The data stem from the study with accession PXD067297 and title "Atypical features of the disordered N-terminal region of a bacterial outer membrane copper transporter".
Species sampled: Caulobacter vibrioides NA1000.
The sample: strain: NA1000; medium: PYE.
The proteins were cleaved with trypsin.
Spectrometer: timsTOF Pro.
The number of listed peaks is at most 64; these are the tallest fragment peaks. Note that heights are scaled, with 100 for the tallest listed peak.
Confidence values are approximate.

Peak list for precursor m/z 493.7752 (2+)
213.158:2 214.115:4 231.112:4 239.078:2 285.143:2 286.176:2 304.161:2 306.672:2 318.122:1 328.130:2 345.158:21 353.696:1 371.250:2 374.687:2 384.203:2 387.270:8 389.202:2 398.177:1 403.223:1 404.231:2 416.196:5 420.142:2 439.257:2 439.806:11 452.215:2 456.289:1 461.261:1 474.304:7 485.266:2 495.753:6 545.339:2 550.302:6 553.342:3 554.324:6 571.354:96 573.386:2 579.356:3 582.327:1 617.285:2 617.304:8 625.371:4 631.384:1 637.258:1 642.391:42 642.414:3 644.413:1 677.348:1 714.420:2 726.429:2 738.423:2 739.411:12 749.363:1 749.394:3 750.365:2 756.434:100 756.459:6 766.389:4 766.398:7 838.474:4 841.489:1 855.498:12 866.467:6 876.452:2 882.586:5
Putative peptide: MVNAPSVLR
Conf.: confident
Alternative assignments: none in contention
Modified residues: none
Monoisotopic mass: 985.5379 Da
Mass error: -2.1 ppm
Share of listed intensity explained: 73%
Bond coverage: 6 of 8
From protein: ATP-grasp domain protein (CCNA_03848, A0A0H3CDC5)
Position in protein: 84-92
Taxon: Caulobacter vibrioides
Observed mass: 985.536 Da
Order taken from the database: V7-R9
Peaks accounted for:
m/z 756.434: y(7)
m/z 571.354: y(5)
m/z 642.391: y(6)
m/z 345.158: b(3)
m/z 739.411: y(7)-NH3
m/z 855.498: y(8)
m/z 387.270: y(3)
m/z 474.304: y(4)
m/z 554.324: y(5)-NH3
m/z 416.196: b(4)
m/z 838.474: y(8)-NH3
m/z 625.371: y(6)-NH3
m/z 231.112: b(2)
m/z 553.342: y(5)-H2O
m/z 328.130: b(3)-NH3
m/z 738.423: y(7)-H2O
m/z 286.176: y(5)(2+)
m/z 485.266: p-NH3(2+)
m/z 213.158: int. VL
m/z 456.289: y(4)-H2O